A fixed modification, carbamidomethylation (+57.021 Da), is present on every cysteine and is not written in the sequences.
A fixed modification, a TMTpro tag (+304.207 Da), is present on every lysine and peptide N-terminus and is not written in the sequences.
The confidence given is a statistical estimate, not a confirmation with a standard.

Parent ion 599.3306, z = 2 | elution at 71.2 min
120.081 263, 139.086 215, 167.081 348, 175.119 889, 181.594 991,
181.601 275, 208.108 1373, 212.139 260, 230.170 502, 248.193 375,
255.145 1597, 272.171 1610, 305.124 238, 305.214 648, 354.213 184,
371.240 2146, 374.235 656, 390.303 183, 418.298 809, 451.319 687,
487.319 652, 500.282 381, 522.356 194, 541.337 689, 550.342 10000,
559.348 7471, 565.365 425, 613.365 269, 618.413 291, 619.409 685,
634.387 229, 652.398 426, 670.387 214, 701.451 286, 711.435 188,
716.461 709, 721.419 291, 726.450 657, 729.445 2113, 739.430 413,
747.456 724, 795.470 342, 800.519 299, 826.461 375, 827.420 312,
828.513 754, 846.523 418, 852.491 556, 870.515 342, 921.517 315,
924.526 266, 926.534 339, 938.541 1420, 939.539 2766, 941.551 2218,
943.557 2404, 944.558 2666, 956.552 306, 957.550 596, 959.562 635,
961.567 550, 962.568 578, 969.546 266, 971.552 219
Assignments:
- y1+, 175.119
- y2-NH3+, 255.145
- y2+, 272.171
- whole tag, 305.214
- y3-NH3+, 354.213
- y3+, 371.240
- b2-H3PO4+, 487.319
- y4+, 500.282
- parent-H3PO4++, 550.342
- y5+, 613.365
- a3+, 670.387
- y6+, 726.450
- b4-H3PO4+, 729.445
- b4+, 827.420
- b5-H3PO4+, 828.513
Assignment: S(+79.97)LLEVPR 99%
Modified residues: phosphorylation on S1
Intensity explained: 37%
Bond coverage: 6 of 6
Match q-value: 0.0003
Source protein: Pleckstrin homology domain-containing family A member 7 (Plekha7, Q3UIL6)
Position in protein: 553-559
Protein's organism: Mus musculus
Measured neutral mass: 1196.647 Da

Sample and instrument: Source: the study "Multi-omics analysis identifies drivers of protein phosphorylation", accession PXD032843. Taxon: Mus musculus. Experimental condition: strain: Collaborative Cross strains (mixed in multiplex); material: heart; treatment: fasted 6 hours; extract: Fe-NTA phosphopeptide enrichment; multiplexed samples: male and female mice of 58 Collaborative Cross strains plus pooled reference. Protease: trypsin. MS2 fragmentation method: HCD.